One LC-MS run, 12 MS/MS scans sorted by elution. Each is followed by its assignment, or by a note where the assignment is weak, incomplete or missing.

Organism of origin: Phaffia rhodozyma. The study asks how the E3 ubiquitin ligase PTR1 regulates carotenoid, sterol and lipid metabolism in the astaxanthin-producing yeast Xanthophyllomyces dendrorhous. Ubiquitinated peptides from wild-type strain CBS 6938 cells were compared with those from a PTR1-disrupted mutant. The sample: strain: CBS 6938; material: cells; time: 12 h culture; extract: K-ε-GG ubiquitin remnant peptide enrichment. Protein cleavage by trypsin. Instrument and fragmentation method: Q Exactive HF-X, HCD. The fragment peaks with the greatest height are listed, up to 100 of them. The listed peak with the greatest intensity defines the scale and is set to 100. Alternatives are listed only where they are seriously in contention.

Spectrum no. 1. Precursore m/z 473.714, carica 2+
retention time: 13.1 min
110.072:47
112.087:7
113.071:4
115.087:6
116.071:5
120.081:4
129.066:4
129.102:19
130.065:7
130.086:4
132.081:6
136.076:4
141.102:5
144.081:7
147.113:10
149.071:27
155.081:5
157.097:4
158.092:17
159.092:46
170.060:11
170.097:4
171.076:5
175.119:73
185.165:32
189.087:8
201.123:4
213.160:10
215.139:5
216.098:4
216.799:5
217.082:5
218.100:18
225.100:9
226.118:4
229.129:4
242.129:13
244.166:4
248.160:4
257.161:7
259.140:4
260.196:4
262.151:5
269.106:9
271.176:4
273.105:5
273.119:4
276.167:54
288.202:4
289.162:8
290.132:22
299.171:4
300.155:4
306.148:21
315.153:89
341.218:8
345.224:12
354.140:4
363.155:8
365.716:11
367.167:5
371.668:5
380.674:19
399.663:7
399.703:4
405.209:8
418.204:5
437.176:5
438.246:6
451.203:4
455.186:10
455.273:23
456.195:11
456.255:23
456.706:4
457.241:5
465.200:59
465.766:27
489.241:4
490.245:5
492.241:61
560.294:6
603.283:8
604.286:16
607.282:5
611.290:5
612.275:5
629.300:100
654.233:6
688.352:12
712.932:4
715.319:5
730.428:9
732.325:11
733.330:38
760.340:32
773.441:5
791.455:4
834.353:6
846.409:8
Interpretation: WMHSETR, confident
Backbone bonds with an ion: 6 of 6; Organism: Phaffia rhodozyma; Measured neutral mass: 945.413 Da
Marked peaks: 175.119 = y1, 276.167 = y2, 405.209 = y3, 492.241 = y4, 629.300 = y5, 315.153 = y5++, 760.340 = y6, 380.674 = y6++, 455.186 = b3, 158.092 = y1-NH3, 259.140 = y2-NH3, 611.290 = y5-H2O, 612.275 = y5-NH3, 306.148 = y5-H2O++, 371.668 = y6-H2O++, 437.176 = b3-H2O, 290.132 = a2, 465.200 = precursor-NH3++, 189.087 = int SE-CO, 217.082 = int SE, 225.100 = int HS, 269.106 = int MH, 354.140 = int HSE, 110.072 = immonium H, 112.087 = immonium R-NH3, 159.092 = immonium W
Further peaks fit a co-eluting peptide: VLENAEGGR/2 at m/z 472.74, with 213.160 = b2, 289.162 = y3, 418.204 = y4, 489.241 = y5, 603.283 = y6, 732.325 = y7

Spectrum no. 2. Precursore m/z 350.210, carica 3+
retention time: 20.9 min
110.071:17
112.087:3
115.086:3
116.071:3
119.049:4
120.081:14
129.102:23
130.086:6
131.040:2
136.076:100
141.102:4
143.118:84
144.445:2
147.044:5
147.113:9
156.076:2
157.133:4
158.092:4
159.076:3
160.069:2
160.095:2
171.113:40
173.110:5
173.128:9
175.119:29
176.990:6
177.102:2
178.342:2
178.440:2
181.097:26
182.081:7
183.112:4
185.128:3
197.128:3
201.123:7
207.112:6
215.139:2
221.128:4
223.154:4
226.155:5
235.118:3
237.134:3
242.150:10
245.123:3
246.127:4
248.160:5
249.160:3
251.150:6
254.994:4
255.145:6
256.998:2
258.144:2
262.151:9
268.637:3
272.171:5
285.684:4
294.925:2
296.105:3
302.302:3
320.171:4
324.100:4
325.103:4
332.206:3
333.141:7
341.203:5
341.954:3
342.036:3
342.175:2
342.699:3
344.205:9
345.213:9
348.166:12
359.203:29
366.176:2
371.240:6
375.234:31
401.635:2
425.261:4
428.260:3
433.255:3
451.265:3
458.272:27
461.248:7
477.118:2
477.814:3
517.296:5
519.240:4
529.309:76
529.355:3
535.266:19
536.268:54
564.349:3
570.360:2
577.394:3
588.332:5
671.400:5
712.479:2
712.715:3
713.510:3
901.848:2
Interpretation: EVHIPKPTK, possible
Measured neutral mass: 1047.608 Da
Marked peaks: 147.113 = y1, 248.160 = y2, 345.213 = y3, 173.110 = y3++, 570.360 = y5, 285.684 = y5++, 366.176 = b3, 129.102 = y1-H2O, 130.086 = y1-NH3, 116.071 = y2-NH3++, 348.166 = b3-H2O, 461.248 = b4-H2O, 201.123 = a2, 344.205 = precursor-H2O+++, 110.071 = immonium H

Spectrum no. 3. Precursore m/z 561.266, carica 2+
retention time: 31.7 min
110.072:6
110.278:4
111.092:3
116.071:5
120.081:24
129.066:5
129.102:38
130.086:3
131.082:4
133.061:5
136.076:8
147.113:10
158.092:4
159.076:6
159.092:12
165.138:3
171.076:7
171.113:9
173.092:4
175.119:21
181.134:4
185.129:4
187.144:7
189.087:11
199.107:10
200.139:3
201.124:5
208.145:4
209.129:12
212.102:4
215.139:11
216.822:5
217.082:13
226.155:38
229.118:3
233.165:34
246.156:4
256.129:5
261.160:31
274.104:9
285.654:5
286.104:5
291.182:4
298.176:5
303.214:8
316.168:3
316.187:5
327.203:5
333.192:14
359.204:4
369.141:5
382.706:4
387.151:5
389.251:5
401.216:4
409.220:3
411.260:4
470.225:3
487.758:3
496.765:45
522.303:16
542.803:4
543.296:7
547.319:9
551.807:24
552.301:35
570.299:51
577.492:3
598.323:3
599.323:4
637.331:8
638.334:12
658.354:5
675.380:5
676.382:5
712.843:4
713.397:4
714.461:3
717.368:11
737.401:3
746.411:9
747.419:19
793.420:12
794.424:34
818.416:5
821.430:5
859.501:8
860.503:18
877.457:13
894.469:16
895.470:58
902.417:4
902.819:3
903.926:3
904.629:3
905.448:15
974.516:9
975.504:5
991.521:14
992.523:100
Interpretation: TDSTFPNPSR, probable
Backbone bonds with an ion: 6 of 9; Organism: Phaffia rhodozyma; Measured neutral mass: 1120.517 Da
Marked peaks: 175.119 = y1, 359.204 = y3, 570.299 = y5, 285.654 = y5++, 717.368 = y6, 818.416 = y7, 905.448 = y8, 217.082 = b2, 158.092 = y1-NH3, 286.104 = b3-H2O, 387.151 = b4-H2O, 189.087 = a2, 120.081 = immonium F
Further peaks fit a co-eluting peptide: KPTGVDLYAR/2 at m/z 560.31, with 226.155 = b2, 246.156 = y2, 327.203 = b3, 409.220 = y3, 522.303 = y4, 598.323 = b6, 637.331 = y5, 793.420 = y7, 894.469 = y8, 991.521 = y9

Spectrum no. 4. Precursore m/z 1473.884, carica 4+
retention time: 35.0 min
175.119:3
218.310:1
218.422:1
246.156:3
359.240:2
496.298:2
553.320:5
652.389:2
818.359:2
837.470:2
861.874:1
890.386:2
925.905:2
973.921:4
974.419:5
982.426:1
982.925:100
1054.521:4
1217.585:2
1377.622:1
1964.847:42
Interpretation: no confident match
Measured neutral mass: 5891.507 Da

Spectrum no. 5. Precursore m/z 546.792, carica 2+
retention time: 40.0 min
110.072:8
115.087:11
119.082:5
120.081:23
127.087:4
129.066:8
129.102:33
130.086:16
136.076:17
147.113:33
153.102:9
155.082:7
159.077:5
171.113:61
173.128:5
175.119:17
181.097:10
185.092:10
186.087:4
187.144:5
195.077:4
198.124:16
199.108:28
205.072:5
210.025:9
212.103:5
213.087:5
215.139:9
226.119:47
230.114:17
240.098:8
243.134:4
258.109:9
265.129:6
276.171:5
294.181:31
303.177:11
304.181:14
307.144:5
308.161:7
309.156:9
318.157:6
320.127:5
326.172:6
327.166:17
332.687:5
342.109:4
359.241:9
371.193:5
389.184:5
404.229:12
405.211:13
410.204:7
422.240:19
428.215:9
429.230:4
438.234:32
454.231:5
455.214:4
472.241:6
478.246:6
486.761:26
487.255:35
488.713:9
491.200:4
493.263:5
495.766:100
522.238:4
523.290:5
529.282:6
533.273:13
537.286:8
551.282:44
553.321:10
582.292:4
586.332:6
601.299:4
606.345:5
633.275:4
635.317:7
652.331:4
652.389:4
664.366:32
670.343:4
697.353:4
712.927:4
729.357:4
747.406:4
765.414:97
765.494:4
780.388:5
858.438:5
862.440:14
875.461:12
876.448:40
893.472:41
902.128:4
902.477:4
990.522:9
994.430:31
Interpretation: no confident match
Measured neutral mass: 1091.569 Da

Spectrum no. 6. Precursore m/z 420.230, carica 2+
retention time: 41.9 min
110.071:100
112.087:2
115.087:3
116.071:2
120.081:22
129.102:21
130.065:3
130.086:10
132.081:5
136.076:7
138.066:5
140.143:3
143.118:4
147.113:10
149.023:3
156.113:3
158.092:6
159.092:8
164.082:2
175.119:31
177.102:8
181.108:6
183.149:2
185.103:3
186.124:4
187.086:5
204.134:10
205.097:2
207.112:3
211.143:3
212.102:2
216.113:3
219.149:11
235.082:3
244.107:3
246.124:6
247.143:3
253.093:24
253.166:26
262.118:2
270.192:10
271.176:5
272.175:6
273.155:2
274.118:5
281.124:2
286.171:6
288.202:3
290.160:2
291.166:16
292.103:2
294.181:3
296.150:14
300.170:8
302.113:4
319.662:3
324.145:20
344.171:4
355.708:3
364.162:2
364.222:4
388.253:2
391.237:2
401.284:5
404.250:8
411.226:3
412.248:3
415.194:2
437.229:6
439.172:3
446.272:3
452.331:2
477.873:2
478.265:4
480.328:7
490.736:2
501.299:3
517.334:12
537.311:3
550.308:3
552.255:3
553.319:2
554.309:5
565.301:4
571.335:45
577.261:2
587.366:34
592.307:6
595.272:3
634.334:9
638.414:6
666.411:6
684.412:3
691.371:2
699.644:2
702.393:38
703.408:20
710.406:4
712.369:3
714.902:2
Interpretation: unassigned
Measured neutral mass: 838.445 Da

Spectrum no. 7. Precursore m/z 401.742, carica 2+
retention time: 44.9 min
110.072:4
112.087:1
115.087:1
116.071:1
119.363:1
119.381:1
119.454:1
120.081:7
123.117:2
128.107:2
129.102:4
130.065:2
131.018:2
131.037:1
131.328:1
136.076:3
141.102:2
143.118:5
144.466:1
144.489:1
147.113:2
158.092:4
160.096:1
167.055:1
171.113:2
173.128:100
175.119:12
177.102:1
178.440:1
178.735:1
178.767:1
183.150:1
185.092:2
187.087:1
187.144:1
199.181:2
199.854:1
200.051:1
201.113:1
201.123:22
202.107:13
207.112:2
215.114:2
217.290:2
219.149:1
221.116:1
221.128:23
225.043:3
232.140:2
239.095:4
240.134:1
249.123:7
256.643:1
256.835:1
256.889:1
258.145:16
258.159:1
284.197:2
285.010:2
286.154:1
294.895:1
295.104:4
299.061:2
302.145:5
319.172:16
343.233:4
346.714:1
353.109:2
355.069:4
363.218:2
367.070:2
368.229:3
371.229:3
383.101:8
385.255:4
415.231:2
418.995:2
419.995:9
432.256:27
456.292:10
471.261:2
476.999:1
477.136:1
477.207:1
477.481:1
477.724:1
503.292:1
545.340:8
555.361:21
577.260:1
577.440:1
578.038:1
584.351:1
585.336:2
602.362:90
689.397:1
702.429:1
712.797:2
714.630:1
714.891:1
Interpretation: SLGIKER, unlikely
Measured neutral mass: 801.469 Da
Marked peaks: 175.119 = y1, 432.256 = y3, 545.340 = y4, 602.362 = y5, 201.123 = b2, 258.145 = b3, 371.229 = b4, 158.092 = y1-NH3, 286.154 = y2-H2O, 415.231 = y3-NH3, 584.351 = y5-H2O, 585.336 = y5-NH3, 240.134 = b3-H2O, 173.128 = a2, 343.233 = a4, 143.118 = int LG-CO, 171.113 = int LG, 284.197 = int LGI, 112.087 = immonium R-NH3

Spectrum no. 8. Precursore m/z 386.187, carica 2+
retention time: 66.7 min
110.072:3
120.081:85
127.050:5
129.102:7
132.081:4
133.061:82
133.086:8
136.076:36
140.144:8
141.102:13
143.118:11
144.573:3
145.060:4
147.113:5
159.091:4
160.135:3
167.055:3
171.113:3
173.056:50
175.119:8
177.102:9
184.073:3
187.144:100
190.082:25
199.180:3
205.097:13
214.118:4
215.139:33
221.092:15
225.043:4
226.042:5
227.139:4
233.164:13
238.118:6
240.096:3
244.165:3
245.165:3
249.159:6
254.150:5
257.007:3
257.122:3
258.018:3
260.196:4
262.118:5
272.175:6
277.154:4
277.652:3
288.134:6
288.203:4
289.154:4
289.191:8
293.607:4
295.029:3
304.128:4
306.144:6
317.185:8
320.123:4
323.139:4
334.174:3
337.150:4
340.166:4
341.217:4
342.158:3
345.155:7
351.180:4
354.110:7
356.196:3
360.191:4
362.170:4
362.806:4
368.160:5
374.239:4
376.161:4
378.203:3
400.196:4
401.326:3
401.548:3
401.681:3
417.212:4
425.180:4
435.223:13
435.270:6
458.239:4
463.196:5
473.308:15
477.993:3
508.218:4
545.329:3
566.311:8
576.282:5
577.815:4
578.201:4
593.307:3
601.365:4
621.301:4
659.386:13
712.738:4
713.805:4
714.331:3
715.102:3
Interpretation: none found
Measured neutral mass: 770.359 Da

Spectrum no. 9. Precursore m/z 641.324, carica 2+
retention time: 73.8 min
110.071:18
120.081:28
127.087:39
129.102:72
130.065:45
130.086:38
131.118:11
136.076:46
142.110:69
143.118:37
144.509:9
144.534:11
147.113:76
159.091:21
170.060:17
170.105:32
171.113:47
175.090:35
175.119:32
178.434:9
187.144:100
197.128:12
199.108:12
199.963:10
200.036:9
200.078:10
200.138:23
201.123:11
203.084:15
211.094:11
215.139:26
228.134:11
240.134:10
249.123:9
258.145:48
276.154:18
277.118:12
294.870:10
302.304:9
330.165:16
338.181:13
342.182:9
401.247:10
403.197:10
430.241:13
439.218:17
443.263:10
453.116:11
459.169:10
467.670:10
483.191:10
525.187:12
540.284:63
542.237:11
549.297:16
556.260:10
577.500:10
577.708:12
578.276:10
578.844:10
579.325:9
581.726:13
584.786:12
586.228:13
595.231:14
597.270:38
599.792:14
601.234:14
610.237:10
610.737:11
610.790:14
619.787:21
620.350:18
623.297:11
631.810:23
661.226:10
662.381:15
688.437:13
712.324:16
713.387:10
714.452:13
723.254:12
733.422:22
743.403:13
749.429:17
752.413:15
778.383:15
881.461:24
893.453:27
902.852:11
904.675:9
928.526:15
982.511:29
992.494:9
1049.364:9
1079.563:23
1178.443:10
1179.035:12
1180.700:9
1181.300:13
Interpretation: AMPTELDLTYK, likely
Measured neutral mass: 1280.633 Da
Marked peaks: 147.113 = y1, 752.413 = y6, 881.461 = y7, 982.511 = y8, 1079.563 = y9, 540.284 = y9++, 203.084 = b2, 129.102 = y1-H2O, 130.086 = y1-NH3, 175.090 = a2, 136.076 = immonium Y

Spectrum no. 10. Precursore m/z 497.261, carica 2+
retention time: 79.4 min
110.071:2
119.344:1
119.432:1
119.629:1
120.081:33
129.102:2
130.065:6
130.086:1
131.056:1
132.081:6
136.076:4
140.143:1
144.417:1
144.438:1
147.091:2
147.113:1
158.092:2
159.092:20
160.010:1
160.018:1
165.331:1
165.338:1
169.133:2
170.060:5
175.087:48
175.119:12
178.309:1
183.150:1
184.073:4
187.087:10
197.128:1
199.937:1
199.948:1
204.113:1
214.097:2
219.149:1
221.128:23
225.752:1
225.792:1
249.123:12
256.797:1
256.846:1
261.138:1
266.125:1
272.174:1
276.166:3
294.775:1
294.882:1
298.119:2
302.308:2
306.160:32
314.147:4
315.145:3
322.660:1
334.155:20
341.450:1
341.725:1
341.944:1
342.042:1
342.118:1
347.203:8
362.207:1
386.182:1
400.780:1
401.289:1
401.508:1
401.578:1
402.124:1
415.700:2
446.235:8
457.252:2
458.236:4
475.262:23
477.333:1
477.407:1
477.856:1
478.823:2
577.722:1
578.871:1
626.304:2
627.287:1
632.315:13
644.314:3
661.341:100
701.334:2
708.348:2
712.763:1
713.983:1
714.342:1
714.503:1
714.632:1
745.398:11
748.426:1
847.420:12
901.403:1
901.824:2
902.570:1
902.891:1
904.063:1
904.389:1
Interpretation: TFLWGVDR, possible
Measured neutral mass: 992.507 Da
Marked peaks: 175.119 = y1, 446.235 = y4, 632.315 = y5, 745.398 = y6, 249.123 = b2, 362.207 = b3, 158.092 = y1-NH3, 221.128 = a2, 120.081 = immonium F, 159.092 = immonium W

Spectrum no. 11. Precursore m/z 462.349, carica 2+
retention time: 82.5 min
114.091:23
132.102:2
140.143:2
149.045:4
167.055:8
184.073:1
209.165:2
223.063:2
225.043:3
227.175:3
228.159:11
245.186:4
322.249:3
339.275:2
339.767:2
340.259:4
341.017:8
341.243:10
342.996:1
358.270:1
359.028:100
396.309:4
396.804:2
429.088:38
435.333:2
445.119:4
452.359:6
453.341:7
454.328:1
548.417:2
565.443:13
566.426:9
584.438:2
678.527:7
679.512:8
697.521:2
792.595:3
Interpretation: not identified
Measured neutral mass: 922.683 Da

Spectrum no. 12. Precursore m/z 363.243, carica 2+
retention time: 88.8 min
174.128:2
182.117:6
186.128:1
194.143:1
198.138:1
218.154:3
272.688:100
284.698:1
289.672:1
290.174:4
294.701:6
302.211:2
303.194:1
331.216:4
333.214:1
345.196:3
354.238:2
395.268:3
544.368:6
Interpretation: not identified
Measured neutral mass: 724.471 Da